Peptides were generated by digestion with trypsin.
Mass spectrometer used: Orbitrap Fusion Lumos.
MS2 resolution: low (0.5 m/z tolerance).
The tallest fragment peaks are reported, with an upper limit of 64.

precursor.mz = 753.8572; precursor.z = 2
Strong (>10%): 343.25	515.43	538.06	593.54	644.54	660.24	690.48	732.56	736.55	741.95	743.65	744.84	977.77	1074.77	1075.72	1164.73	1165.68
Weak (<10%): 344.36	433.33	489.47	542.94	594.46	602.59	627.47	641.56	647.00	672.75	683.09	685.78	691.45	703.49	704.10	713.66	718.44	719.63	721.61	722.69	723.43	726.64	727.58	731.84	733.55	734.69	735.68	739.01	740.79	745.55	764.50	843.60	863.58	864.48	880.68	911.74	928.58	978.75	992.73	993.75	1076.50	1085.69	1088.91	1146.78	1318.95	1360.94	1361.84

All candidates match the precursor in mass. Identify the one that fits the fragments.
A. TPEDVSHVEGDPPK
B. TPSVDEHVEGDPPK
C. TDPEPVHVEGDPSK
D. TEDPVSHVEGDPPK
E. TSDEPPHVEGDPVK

Answer: E

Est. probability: 99%
Fragment assignments:
343.25  y3
433.33  b4
489.47  y9²⁺
515.43  y5
538.06  y10²⁺
593.54  y11-H2O²⁺
602.59  y11²⁺
644.54  y6
660.24  y12²⁺
703.49  y13²⁺
726.64  y7-NH3
736.55  a7
743.65  y7
744.84  p-H2O²⁺
764.50  b7
863.58  b8
864.48  b8 isotope
880.68  y8
977.77  y9
978.75  y9 isotope
992.73  b9
993.75  b9 isotope
1074.77  y10
1075.72  y10 isotope
1146.78  b11-H2O
1164.73  b11
1165.68  b11 isotope
1318.95  y12
1360.94  b13
1361.84  b13 isotope